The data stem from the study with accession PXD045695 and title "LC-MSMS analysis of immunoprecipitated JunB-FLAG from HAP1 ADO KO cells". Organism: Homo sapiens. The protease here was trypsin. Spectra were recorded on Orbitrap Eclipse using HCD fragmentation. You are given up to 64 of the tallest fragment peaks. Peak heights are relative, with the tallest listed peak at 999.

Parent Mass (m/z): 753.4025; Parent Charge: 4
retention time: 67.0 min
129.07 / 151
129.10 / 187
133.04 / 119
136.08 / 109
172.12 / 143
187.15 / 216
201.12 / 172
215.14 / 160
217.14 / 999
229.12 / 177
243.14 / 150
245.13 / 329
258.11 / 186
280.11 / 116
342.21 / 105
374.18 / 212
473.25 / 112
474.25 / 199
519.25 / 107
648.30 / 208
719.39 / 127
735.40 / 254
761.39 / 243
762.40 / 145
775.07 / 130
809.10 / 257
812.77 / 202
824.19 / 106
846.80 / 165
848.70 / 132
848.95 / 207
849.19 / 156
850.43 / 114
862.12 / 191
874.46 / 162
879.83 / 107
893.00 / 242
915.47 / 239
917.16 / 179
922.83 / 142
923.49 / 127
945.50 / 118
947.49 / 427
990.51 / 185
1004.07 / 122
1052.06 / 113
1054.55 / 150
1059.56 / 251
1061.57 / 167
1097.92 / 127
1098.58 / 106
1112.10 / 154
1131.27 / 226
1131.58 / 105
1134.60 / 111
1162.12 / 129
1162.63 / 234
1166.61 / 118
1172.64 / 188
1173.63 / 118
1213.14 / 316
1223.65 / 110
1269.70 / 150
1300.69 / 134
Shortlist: {"MIEVLTTTDSQKLLHQLNALLEQESR": "secure, 99%"}
PTMs: none
Theoretical neutral mass: 3009.5805 Da
Bonds covered: 18 of 25
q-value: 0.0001
Neutral mass: 3009.581 Da
Order not fixed by the main ion series: M1-I2, S10-L14, Q23-E24, S25-R26
Peak assignments:
ion	m/z
int. LT-CO	187.15
int. EV-CO	201.12
int. LT	215.14
a2	217.14
int. EV	229.12
int. IE	243.14
b2	245.13
int. EQ	258.11
int. IEV	342.21
b3	374.18
b4	473.25
y4	519.25
y5	648.30
y12^2+	719.39
y6	761.39
y21^3+	809.10
y22^3+	846.80
y7	874.46
y23^3+	879.83
b24^3+	917.16
y24^3+	922.83
y8	945.50
y17^2+	1004.07
y9	1059.56
y18^2+	1061.57
y19^2+	1112.10
y20^2+	1162.63
y10	1172.64
y21^2+	1213.14
y22^2+	1269.70
y11	1300.69